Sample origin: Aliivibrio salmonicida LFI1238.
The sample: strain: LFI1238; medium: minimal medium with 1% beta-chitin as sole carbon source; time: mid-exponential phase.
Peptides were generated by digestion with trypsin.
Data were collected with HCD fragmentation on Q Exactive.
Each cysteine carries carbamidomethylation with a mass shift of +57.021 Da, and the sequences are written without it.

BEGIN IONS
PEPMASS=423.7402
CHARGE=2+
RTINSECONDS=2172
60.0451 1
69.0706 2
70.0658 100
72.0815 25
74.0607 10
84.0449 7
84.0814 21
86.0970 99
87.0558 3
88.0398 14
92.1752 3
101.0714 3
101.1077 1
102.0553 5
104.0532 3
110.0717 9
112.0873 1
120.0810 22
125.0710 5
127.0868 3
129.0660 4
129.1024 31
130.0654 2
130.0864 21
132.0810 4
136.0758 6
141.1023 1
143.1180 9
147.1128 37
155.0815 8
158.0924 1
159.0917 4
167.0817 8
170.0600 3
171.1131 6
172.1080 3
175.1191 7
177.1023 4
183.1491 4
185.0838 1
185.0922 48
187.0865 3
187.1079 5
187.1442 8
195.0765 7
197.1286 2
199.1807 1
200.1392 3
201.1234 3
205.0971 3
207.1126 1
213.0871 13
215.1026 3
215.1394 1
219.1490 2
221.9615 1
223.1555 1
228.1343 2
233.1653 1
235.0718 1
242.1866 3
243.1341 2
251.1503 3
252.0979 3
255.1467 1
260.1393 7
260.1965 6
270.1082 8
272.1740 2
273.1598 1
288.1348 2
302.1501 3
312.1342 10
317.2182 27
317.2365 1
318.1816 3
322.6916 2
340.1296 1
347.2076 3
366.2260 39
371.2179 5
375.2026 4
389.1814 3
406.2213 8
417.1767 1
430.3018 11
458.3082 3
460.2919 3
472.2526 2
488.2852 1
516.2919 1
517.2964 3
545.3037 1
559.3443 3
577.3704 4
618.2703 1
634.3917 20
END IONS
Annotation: 70.0658 imm(P); 84.0814 imm(K-17); 86.0970 imm(L/I); 88.0398 a1; 101.1077 imm(K); 120.0810 imm(F); 127.0868 int. PG-28; 129.1024 y1-18; 130.0864 y1-17; 143.1180 int. LG-28; 147.1128 y1; 155.0815 int. PG; 171.1131 int. LG; 177.1023 int. GF-28; 185.0922 a2; 195.0765 b2-18; 205.0971 int. GF; 213.0871 b2; 242.1866 y2-18; 252.0979 b3-18; 260.1965 y2; 270.1082 b3; 302.1501 int. PGF; 317.2182 y3; 318.1816 int. GFL; 366.2260 y7(2+); 375.2026 int. GFLG; 389.1814 a4; 417.1767 b4; 430.3018 y4; 472.2526 int. PGFLG; 577.3704 y5; 634.3917 y6
Proposed sequence: DPGFLGLK, almost certain, 99%
Modified residues: none; Molecular formula: C40H63N9O11; Calculated monoisotopic mass: 845.4647 Da; Precursor mass error: +1.3 ppm; Explained intensity: 72%; Cleavages seen: 7 of 7; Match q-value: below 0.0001; Protein: FAD dependent oxidoreductase (VSAL_I1514, B6EL99); Organism: Aliivibrio salmonicida; Precursor neutral mass: 845.466 Da